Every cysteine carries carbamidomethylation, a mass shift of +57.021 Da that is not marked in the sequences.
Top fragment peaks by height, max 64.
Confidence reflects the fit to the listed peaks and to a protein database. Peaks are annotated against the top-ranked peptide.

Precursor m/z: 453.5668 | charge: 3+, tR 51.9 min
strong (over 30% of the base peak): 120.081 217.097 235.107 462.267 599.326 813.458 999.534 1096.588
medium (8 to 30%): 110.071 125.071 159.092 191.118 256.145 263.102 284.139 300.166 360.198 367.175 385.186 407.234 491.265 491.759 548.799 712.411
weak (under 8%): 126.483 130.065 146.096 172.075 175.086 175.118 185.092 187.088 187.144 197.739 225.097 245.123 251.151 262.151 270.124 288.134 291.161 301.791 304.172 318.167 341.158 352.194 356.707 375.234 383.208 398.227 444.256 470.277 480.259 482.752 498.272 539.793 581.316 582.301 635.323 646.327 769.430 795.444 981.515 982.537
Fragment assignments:
ion	m/z
y1+ +R	175.118
y2+ +S	262.151
y3+ +L	375.234
y4+ +S	462.267
y5+ +H	599.326
y5++	300.166
y6+ +I	712.411
y6++	356.707
y7+ +T	813.458
y7++	407.234
y8+ +W	999.534
y9+ +P	1096.588
y9++	548.799
b2+ +FD	263.102
y2-NH3+	245.123
y4-H2O+	444.256
y5-H2O+	581.316
y5-NH3+	582.301
y5-H2O++	291.161
y7-H2O+	795.444
y7-H2O++	398.227
y8-H2O+	981.515
y8-H2O++	491.265
y8-NH3++	491.759
y9-H2O++	539.793
a2+	235.107
int HS	225.097
int IH	251.151
int PW-CO	256.145
int WT-H2O	270.124
int PW	284.139
int WT	288.134
int PWT-H2O	367.175
int PWT	385.186
int PWTI	498.272
H immonium	110.071
F immonium	120.081
W immonium	159.092
Top candidate: FDPWTIHSLSR (99%)
Error: +0.5 ppm | Intensity explained: 84% | Bond coverage: 9 of 10 | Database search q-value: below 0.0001 | From protein: Uncharacterized protein (SMACR_09183, A0A8S8ZJQ0) | Location: 272-282 | Species: Sordaria macrospora | Order not shown by the fragments: F1-D2

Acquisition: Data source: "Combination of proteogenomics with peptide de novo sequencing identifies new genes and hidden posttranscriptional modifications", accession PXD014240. Biological source: Sordaria macrospora. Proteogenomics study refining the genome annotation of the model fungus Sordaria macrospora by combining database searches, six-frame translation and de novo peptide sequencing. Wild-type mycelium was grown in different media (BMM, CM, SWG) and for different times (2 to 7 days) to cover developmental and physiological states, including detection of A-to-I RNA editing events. Sample conditions: strain: R19027 (wild type); genotype: wild type; genome: PRJNA391581; material: mycelium; time: 7 days; medium: BMM liquid medium; method: trypsin digestion, pH 8. Proteolysis was carried out with trypsin.